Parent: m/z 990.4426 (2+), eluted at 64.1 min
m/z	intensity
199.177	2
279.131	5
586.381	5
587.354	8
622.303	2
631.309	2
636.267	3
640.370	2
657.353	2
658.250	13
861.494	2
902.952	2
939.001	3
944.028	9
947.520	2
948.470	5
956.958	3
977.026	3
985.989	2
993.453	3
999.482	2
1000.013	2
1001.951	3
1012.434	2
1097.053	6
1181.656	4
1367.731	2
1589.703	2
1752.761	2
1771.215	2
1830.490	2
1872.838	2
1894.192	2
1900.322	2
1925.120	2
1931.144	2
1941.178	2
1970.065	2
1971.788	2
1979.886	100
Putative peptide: NIYDYEVESDFSEIEK 60%
Measured neutral mass: 1978.871 Da
Interpreted peaks: y13 = 1589.703, y14 = 1752.761, p = 1979.886

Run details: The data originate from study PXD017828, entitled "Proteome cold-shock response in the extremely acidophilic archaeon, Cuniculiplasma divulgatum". Sample source (organism): Cuniculiplasma divulgatum. Sample conditions: strain: S5 (JCM 30642T); material: cells; medium: modified DSMZ medium 88. The protease here was trypsin.